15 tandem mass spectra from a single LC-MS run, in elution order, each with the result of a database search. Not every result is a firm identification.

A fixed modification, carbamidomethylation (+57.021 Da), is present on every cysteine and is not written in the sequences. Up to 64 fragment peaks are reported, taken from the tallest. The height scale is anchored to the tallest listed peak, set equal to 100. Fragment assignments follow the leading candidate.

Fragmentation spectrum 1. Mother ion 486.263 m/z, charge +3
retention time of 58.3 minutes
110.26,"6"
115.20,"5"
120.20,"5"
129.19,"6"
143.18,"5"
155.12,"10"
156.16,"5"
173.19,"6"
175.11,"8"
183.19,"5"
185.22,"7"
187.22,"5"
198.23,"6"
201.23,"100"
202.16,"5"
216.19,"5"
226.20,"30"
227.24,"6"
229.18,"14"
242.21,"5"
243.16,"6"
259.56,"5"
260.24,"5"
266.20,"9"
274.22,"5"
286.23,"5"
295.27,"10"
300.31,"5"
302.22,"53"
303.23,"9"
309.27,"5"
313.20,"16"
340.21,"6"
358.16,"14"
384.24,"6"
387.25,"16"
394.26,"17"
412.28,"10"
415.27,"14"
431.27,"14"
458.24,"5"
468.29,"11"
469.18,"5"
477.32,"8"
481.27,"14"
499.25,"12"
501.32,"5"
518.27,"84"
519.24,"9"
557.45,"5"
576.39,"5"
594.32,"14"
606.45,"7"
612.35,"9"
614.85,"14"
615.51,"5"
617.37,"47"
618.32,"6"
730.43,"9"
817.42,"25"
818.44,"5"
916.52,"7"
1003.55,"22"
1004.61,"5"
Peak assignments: 175.11 = y1 +R, 303.23 = y2 +Q, 431.27 = y3 +Q, 216.19 = y3^2, 518.27 = y4 +S, 617.37 = y5 +V, 730.43 = y6 +I, 817.42 = y7 +S, 916.52 = y8 +V, 1003.55 = y9 +S, 614.85 = y11^2 +PQ, 229.18 = b2 +DI, 286.23 = y2-NH3, 501.32 = y4-NH3, 201.23 = a2, 519.24 = y4 M+1, 618.32 = y5 M+1, 818.44 = y7 M+1, 1004.61 = y9 M+1
Leading candidate: DIPQSVSIVSQQR (very high, 99%)
Molecular formula: C61H105N19O22
Theoretical neutral mass: 1455.7682 Da
Precursor neutral mass: 1455.767 Da

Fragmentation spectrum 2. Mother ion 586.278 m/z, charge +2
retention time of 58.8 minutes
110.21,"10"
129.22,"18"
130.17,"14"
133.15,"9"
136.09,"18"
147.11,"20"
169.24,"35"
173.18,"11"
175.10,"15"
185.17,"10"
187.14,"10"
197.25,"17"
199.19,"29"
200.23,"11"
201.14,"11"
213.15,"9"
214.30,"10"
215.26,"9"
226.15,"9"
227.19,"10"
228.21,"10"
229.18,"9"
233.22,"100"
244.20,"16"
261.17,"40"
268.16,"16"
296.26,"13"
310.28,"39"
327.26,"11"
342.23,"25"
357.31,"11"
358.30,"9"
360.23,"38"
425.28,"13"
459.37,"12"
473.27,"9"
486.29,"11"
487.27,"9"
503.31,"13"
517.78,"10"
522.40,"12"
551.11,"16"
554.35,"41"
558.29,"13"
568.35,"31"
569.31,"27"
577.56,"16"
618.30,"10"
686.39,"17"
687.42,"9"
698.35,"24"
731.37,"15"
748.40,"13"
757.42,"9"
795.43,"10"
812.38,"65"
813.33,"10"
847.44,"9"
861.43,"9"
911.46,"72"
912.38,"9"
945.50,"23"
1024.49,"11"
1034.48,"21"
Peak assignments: 147.11 = y1 +K, 310.28 = y2 +Y, 425.28 = y3 +D, 698.35 = y5 +LC, 812.38 = y6 +N, 911.46 = y7 +V, 1024.49 = y8 +L, 261.17 = b2 +M(ox)L, 360.23 = b3 +V, 129.22 = y1-H2O, 342.23 = b3-H2O, 233.22 = a2, 577.56 = p-H2O^2, 136.09 = imm. Y, 813.33 = y6 M+1, 912.38 = y7 M+1
Leading candidate: M(ox)LVNLCDYK (very high, 99%)
Molecular formula: C50H82N12O16S2
Theoretical neutral mass: 1170.5413 Da
Precursor neutral mass: 1170.541 Da

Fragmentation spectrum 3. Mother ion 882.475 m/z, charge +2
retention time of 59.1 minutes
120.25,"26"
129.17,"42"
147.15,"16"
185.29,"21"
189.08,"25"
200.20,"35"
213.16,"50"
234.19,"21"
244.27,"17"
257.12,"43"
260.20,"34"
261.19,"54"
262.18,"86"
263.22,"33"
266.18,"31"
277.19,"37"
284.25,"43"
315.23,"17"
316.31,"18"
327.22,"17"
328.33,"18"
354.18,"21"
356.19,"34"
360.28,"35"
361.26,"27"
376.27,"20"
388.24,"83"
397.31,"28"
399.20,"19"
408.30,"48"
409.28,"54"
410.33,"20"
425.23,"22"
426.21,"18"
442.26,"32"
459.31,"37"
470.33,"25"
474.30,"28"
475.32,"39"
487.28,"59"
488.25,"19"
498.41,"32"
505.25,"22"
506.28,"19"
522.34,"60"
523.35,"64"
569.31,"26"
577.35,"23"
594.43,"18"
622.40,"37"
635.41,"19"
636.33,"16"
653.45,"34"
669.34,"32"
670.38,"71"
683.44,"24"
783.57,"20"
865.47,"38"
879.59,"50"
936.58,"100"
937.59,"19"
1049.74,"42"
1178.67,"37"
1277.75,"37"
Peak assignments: 147.15 = y1 +K, 284.25 = y2 +H, 397.31 = y3 +I, 498.41 = y4 +T, 683.44 = y6 +NA, 879.59 = y8 +PV, 936.58 = y9 +G, 1049.74 = y10 +L, 1178.67 = y11 +E, 1277.75 = y12 +V, 189.08 = b2 +MG, 260.20 = b3 +A, 388.24 = b4 +Q, 487.28 = b5 +V, 129.17 = y1-H2O, 266.18 = y2-H2O, 470.33 = b5-NH3, 459.31 = a5, 569.31 = b6-NH3 or y5, 488.25 = b5 M+1, 937.59 = y9 M+1
Leading candidate: MGAQVVELGPVNATIHK (very high, 99%)
Molecular formula: C77H130N22O23S
Theoretical neutral mass: 1762.9400 Da
Precursor neutral mass: 1762.935 Da

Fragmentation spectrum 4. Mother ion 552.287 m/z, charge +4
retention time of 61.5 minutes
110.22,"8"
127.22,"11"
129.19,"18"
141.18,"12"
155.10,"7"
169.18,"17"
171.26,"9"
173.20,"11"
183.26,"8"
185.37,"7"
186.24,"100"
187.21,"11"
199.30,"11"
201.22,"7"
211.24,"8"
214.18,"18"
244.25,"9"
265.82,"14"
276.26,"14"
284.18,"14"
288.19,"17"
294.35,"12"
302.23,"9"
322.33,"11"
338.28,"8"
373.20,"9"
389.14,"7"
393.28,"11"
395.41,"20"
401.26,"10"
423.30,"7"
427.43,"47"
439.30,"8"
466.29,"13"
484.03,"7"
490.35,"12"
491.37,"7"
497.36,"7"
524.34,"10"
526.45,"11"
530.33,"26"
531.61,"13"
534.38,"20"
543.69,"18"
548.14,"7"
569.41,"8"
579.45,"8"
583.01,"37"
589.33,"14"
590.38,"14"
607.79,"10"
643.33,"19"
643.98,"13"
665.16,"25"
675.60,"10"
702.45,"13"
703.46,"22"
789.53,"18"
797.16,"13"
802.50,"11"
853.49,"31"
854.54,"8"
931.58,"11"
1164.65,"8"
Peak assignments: 393.28 = y3 +AM(ox)R, 530.33 = y4 +H, 265.82 = y4^2, 643.33 = y5 +L, 853.49 = y7 +PL, 427.43 = y7^2, 534.38 = y9^2 +TL, 1164.65 = y10 +P, 583.01 = y10^2, 389.14 = y10^3, 675.60 = y12^2 +GK, 797.16 = y14^2 +NE, 569.41 = y15^3 +L, 665.16 = y18^3 +GDD, 214.18 = b2 +NV, 186.24 = a2, 322.33 = y2 or y5^2, 548.14 = p-H2O^4, 110.22 = imm. H, 854.54 = y7 M+1
Leading candidate: NVGDDLNEGKPTLPLLHAM(ox)R (very high, 99%)
Molecular formula: C94H156N28O31S
Theoretical neutral mass: 2205.1212 Da
Precursor neutral mass: 2205.119 Da

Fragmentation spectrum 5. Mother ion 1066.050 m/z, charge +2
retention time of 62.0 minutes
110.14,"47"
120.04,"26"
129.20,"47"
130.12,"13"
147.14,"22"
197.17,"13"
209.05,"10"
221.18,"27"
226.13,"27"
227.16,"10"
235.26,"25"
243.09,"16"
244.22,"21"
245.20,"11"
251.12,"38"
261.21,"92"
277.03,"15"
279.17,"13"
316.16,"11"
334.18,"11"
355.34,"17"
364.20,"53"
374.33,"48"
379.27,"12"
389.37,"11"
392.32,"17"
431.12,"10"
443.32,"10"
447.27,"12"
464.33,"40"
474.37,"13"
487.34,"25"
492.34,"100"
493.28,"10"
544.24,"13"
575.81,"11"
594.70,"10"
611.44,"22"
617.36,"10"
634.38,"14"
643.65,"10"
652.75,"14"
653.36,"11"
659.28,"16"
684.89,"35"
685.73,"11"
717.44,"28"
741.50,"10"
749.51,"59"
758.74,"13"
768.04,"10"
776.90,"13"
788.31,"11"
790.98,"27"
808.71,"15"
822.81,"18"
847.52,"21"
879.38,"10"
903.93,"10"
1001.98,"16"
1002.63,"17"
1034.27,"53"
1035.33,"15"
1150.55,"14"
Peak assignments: 147.14 = y1 +K, 261.21 = y2 +N, 374.33 = y3 +I, 487.34 = y4 +L, 634.38 = y5 +F, 355.34 = b3 +KII, 492.34 = b4 +H, 1150.55 = b10, 684.89 = b12^2 +AM(ox), 749.51 = b13^2 +E, 129.20 = y1-H2O, 243.09 = y2-H2O, 617.36 = y5-NH3, 474.37 = b4-H2O, 464.33 = a4, 110.14 = imm. H, 120.04 = imm. F, 493.28 = b4 M+1
Leading candidate: KIIHPM(ox)GEIDAM(ox)EFLINK (very high, 99%)
Molecular formula: C95H155N23O28S2
Theoretical neutral mass: 2130.0853 Da
Precursor neutral mass: 2130.085 Da

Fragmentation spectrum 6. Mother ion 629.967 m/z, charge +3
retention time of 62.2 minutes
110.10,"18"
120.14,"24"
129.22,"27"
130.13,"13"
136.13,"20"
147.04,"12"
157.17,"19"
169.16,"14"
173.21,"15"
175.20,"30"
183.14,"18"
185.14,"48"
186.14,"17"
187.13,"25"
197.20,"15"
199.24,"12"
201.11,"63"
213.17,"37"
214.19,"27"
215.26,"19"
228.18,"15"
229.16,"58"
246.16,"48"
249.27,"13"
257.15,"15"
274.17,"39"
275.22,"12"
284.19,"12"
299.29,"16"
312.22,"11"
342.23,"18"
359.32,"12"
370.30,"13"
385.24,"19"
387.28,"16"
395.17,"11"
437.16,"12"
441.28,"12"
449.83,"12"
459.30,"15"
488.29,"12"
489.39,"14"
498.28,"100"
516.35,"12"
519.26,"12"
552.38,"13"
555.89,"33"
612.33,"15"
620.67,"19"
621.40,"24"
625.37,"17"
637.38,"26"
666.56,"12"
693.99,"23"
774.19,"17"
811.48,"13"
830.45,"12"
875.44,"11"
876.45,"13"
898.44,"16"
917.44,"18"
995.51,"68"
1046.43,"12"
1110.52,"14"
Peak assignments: 175.20 = y1 +R, 246.16 = y2 +A, 359.32 = y3 +I, 488.29 = y4 +E, 625.37 = y5 +H, 811.48 = y7 +GE, 898.44 = y8 +S, 449.83 = y8^2, 995.51 = y9 +P, 498.28 = y9^2, 1110.52 = y10 +D, 555.89 = y10^2, 637.38 = y11^2 +Y, 693.99 = y12^2 +L, 774.19 = y13^2 +C, 830.45 = y14^2 +L, 229.16 = b2 +VE, 342.23 = b3 +L, 157.17 = y1-H2O, 228.18 = y2-H2O, 875.44 = b7-H2O, 201.11 = a2, 110.10 = imm. H, 136.13 = imm. Y
Leading candidate: VELCLYDPSGEHEIAR (very high, 99%)
Molecular formula: C81H126N22O28S
Theoretical neutral mass: 1886.8833 Da
Precursor neutral mass: 1886.879 Da

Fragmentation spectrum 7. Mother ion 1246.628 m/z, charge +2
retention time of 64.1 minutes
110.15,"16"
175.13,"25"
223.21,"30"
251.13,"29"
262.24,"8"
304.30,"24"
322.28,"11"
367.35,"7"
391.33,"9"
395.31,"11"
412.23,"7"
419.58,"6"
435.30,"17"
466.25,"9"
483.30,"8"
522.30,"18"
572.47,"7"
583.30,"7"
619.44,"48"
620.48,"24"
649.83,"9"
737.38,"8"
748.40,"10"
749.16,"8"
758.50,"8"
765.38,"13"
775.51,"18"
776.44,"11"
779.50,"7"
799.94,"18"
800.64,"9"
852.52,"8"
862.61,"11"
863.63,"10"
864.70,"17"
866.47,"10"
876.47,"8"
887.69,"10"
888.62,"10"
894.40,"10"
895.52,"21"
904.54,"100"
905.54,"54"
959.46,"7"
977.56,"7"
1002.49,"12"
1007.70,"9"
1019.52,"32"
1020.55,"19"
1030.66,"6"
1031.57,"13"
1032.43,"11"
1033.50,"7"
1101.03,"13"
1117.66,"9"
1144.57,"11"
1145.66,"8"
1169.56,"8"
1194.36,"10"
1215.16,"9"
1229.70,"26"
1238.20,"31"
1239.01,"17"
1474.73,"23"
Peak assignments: 175.13 = y1 +R, 262.24 = y2 +S, 619.44 = y5 +PFI, 775.51 = y6 +R, 904.54 = y7 +E, 1019.52 = y8 +D, 799.94 = y13^2, 864.70 = y14^2 +E, 251.13 = b2 +HI, 322.28 = b3 +A, 435.30 = b4 +L, 765.38 = b8, 894.40 = b9 +E, 1031.57 = b10 +H, 1144.57 = b11 +I, 758.50 = y6-NH3, 1002.49 = y8-NH3, 304.30 = b3-H2O, 748.40 = b8-NH3, 876.47 = b9-H2O, 223.21 = a2, 737.38 = a8, 866.47 = a9, 1229.70 = a12, 522.30 = y4 or b5, 620.48 = y5 M+1, 776.44 = y6 M+1, 905.54 = y7 M+1, 1020.55 = y8 M+1, 1145.66 = b11 M+1
Leading candidate: HIALSGGEEHIITDDERPFISR (very high, 99%)
Molecular formula: C108H170N32O36
Theoretical neutral mass: 2491.2455 Da
Precursor neutral mass: 2491.241 Da

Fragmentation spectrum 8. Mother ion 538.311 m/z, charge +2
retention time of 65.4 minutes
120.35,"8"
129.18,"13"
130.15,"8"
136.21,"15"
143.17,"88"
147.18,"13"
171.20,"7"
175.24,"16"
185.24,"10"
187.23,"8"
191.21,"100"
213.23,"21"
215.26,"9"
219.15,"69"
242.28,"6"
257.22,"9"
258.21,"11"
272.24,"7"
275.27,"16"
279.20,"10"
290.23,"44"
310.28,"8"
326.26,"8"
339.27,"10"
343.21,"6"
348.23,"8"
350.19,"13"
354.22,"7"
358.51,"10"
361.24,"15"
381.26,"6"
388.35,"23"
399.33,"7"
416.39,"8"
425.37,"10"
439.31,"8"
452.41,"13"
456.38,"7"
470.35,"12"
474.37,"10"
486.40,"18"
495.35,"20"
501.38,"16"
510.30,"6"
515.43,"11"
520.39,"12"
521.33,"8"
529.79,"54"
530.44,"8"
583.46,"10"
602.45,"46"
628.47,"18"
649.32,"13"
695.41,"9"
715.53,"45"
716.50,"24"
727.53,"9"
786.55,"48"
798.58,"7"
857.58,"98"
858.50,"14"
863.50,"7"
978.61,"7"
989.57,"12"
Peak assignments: 147.18 = y1 +K, 275.27 = y2 +Q, 388.35 = y3 +L, 501.38 = y4 +L, 602.45 = y5 +T, 715.53 = y6 +L, 358.51 = y6^2, 786.55 = y7 +A, 857.58 = y8 +A, 219.15 = b2 +SM, 290.23 = b3 +A, 361.24 = b4 +A, 474.37 = b5 +L, 129.18 = y1-H2O, 257.22 = y2-H2O, 258.21 = y2-NH3, 272.24 = b3-H2O, 343.21 = b4-H2O, 456.38 = b5-H2O, 191.21 = a2, 529.79 = p-H2O^2, 716.50 = y6 M+1, 858.50 = y8 M+1
Leading candidate: SMAALTLLQK (very high, 99%)
Molecular formula: C47H86N12O14S
Theoretical neutral mass: 1074.6107 Da
Precursor neutral mass: 1074.607 Da

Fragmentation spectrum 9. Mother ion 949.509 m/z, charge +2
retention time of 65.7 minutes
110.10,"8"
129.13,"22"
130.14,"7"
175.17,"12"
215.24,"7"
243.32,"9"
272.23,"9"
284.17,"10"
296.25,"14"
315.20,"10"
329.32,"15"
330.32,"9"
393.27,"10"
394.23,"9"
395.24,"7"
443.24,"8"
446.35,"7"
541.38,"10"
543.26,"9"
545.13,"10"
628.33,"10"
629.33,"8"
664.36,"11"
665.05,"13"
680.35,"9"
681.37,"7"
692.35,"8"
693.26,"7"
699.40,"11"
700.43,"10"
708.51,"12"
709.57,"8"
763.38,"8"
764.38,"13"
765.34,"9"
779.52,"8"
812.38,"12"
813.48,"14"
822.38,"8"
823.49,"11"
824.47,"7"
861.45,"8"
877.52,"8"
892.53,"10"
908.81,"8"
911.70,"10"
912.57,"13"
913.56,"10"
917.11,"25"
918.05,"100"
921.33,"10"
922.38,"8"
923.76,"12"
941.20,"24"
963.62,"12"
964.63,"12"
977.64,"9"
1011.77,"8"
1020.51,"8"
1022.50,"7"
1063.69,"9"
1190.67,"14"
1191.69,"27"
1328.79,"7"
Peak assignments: 175.17 = y1 +R, 272.23 = y2 +P, 779.52 = y7, 892.53 = y8 +L, 963.62 = y9 +A, 1190.67 = y12 +GAV, 664.36 = y13^2 +H, 443.24 = b4, 708.51 = b6 +QH, 763.38 = b15^2, 296.25 = b3-H2O, 543.26 = a5, 680.35 = a6, 110.10 = imm. H
Leading candidate: VTLEQHGAVALFSATTPR (very high, 99%)
Molecular formula: C84H136N24O26
Theoretical neutral mass: 1897.0058 Da
Precursor neutral mass: 1897.003 Da

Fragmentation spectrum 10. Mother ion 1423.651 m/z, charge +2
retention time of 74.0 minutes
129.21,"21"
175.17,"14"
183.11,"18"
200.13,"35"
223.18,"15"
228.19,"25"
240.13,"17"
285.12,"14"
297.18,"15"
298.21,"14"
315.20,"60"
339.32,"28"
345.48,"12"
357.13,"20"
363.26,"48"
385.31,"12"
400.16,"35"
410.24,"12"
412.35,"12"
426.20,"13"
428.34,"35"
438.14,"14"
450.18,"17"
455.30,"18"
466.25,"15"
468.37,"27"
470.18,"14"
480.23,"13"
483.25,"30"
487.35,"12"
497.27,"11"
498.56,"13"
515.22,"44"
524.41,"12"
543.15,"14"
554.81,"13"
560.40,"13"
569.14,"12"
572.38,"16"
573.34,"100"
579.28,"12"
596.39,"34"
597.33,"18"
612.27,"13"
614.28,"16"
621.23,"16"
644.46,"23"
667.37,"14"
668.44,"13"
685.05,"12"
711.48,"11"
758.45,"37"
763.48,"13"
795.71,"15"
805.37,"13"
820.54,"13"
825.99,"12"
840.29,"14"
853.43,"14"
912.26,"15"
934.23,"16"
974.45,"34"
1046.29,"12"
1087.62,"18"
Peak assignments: 363.26 = y3 +KES, 573.34 = y5 +PL, 644.46 = y6 +A, 758.45 = y7 +N, 974.45 = y9 +SE, 1087.62 = y10 +L, 315.20 = b3 +AEN, 428.34 = b4 +I, 515.22 = b5 +S, 614.28 = b6 +V, 183.11 = b2-H2O, 297.18 = b3-H2O, 410.24 = b4-H2O, 497.27 = b5-H2O, 596.39 = b6-H2O, 667.37 = b7-H2O, 487.35 = a5
Leading candidate: AENISVAQYCQM(ox)ANYLSENAPLKES (high, 90%)
Molecular formula: C120H188N32O44S2
Theoretical neutral mass: 2845.2899 Da
Precursor neutral mass: 2845.287 Da

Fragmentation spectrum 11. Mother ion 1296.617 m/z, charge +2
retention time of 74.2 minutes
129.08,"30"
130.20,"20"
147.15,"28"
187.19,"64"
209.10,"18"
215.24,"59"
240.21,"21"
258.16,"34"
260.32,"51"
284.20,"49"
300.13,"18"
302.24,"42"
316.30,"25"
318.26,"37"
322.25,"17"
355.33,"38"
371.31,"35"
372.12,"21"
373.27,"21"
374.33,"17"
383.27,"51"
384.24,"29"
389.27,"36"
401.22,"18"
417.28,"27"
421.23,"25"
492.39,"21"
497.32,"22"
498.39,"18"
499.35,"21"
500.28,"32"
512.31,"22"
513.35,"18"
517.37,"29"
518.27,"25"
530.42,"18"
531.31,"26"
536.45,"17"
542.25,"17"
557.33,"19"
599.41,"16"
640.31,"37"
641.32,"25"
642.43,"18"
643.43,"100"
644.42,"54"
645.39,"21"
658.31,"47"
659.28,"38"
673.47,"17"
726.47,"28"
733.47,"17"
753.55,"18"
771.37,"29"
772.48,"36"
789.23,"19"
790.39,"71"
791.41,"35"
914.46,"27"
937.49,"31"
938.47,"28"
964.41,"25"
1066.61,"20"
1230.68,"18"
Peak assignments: 147.15 = y1 +K, 260.32 = y2 +I, 389.27 = y3 +E, 517.37 = y4 +Q, 733.47 = y6 +SE, 790.39 = y7 +G, 937.49 = y8 +F, 1066.61 = y9 +E, 215.24 = b2 +TL, 302.24 = b3 +S, 401.22 = b4 +V, 530.42 = b5 +E, 658.31 = b6 +Q, 772.48 = b7 +N, 129.08 = y1-H2O, 371.31 = y3-H2O, 499.35 = y4-H2O, 284.20 = b3-H2O, 383.27 = b4-H2O, 512.31 = b5-H2O, 640.31 = b6-H2O, 187.19 = a2, 373.27 = a4, 791.41 = y7 M+1
Leading candidate: TLSVEQNYNKWYEFGSEQEIK (very high, 99%)
Molecular formula: C117H170N28O39
Theoretical neutral mass: 2591.2180 Da
Precursor neutral mass: 2591.219 Da

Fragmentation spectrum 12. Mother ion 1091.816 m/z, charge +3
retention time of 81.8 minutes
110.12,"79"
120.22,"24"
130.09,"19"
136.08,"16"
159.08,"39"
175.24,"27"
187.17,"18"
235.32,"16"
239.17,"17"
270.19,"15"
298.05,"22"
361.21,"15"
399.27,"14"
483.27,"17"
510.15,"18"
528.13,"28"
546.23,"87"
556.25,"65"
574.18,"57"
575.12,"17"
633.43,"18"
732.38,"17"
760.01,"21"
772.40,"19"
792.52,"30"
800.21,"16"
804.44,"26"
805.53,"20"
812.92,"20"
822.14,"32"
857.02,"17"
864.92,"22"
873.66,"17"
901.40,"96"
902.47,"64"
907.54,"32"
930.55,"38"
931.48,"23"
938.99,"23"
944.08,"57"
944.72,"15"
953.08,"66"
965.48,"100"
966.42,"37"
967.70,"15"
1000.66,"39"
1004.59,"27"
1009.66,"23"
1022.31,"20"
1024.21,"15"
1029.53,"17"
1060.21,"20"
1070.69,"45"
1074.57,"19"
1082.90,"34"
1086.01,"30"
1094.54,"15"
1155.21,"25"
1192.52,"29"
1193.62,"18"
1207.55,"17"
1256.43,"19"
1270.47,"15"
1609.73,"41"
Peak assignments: 175.24 = y1 +R, 510.15 = y4 +SM(ox)T, 965.48 = y8, 483.27 = y8^2, 1256.43 = y10 +YQ, 804.44 = y13^2 +HTL, 792.52 = b6, 907.54 = b7 +D, 1022.31 = b8 +D, 1207.55 = b10 +AN, 953.08 = b15^2, 1009.66 = b16^2 +L, 1155.21 = b18^2 +YQ, 944.08 = b15-H2O^2, 235.32 = a2, 1004.59 = b8-H2O or y24^3, 1086.01 = p-H2O^3, 110.12 = imm. H, 120.22 = imm. F, 136.08 = imm. Y, 159.08 = imm. W, 966.42 = y8 M+1
Leading candidate: FDFPERDDANWLCHTLYQPQTESM(ox)TR (high, 90%)
Molecular formula: C142H205N39O47S2
Theoretical neutral mass: 3272.4291 Da
Precursor neutral mass: 3272.426 Da

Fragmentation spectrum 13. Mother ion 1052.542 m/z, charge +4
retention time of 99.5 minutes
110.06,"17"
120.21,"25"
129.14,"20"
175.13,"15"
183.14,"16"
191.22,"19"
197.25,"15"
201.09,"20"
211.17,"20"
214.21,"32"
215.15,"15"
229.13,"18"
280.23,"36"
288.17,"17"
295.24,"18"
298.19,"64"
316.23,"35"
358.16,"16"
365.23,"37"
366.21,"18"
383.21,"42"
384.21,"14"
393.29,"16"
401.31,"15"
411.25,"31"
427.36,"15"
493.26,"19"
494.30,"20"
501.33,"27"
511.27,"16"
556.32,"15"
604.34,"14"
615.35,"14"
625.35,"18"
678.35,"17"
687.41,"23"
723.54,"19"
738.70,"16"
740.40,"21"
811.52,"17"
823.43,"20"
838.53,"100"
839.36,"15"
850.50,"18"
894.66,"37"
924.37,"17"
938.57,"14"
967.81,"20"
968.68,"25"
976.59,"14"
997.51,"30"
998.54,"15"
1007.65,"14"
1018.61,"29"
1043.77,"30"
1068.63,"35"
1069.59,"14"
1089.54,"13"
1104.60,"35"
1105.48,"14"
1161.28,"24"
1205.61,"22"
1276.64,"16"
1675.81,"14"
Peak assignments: 175.13 = y1 +R, 687.41 = y6, 850.50 = y7 +Y, 997.51 = y8 +F, 1068.63 = y9 +A, 1205.61 = y10 +H, 1276.64 = y11 +A, 1675.81 = y16, 838.53 = y16^2, 924.37 = y18^2 +GD, 1018.61 = y20^2 +TS, 1104.60 = y22^2 +TA, 1161.28 = y23^2 +L, 823.43 = b7, 110.06 = imm. H, 120.21 = imm. F, 998.54 = y8 M+1, 1069.59 = y9 M+1
Leading candidate: FMAQMLTHISGDKLVTILTATSGDTGAAVAHAFYGLENVR (high, 90%)
Molecular formula: C186H296N50O57S2
Theoretical neutral mass: 4206.1242 Da
Precursor neutral mass: 4206.139 Da

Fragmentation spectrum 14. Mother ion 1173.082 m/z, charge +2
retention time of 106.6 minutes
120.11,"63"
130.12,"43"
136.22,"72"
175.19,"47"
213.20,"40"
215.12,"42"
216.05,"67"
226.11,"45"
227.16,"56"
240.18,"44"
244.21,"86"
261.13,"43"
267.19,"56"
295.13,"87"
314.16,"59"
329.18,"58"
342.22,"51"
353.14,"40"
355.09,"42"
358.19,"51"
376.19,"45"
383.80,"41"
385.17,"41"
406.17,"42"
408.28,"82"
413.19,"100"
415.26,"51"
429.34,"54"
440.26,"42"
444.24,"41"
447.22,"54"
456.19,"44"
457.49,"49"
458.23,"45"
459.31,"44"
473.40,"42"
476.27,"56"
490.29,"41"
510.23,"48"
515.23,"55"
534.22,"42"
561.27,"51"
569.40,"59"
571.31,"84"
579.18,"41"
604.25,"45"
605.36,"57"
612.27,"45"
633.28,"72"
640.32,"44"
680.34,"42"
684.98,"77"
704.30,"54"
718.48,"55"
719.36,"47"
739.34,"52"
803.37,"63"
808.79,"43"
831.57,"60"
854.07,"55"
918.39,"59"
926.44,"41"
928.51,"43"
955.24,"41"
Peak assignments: 244.21 = y2 +PK, 358.19 = y3 +N, 429.34 = y4 +A, 633.28 = y6 +GM(ox), 704.30 = y7 +A, 803.37 = y8 +V, 918.39 = y9 +D, 295.13 = b2 +FF, 408.28 = b3 +L, 226.11 = y2-H2O, 267.19 = a2
Leading candidate: FFLNTLLGM(ox)GGFIDVAGM(ox)ANPK (moderate, 70%); or FFLNTILGM(ox)GGFIDVAGM(ox)ANPK (very low, 15%)
Precursor neutral mass: 2344.149 Da

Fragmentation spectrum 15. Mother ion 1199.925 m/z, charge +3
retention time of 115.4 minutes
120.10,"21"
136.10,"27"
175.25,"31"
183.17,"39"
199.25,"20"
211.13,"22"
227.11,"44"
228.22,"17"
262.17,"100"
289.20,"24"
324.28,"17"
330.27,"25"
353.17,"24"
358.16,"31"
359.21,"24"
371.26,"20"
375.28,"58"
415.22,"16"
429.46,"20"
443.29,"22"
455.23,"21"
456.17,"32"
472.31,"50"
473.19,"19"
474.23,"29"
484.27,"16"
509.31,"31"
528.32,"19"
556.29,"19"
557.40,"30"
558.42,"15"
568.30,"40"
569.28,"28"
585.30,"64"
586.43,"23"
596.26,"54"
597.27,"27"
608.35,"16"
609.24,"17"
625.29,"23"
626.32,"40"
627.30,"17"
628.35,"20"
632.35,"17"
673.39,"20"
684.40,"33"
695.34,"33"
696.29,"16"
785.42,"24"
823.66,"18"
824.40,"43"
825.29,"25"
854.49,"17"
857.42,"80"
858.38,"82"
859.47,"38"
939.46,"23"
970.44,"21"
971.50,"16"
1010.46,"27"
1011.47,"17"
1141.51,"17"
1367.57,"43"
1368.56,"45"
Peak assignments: 175.25 = y1 +R, 289.20 = y2 +N, 509.31 = y4 +GY, 596.26 = y5 +S, 695.34 = y6 +V, 824.40 = y7 +E, 1010.46 = y8 +W, 1141.51 = y9 +M, 1367.57 = y11 +PE, 684.40 = y11^2, 262.17 = b2 +FN, 375.28 = b3 +L, 472.31 = b4 +P, 585.30 = b5 +I, 854.49 = b8 +PTA, 358.16 = b3-NH3, 455.23 = b4-NH3, 568.30 = b5-NH3, 557.40 = a5, 120.10 = imm. F, 136.10 = imm. Y, 473.19 = b4 M+1, 586.43 = b5 M+1, 597.27 = y5 M+1, 696.29 = y6 M+1, 825.29 = y7 M+1, 1011.47 = y8 M+1, 1368.56 = y11 M+1
Leading candidate: FNLPIPTATGGATQSGYLTLNLPEMWEVSGYNR (high, 90%)
Molecular formula: C162H245N41O50S
Theoretical neutral mass: 3596.7610 Da
Precursor neutral mass: 3596.753 Da

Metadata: Conditions of this sample: organism: Salmonella enterica serovar Typhimurium; material: cells; medium: M9CA medium with glucose. The digesting enzyme was trypsin. The experiment used Orbitrap Fusion Lumos as its mass spectrometer. The fragment scans are low resolution (about ±0.5 m/z).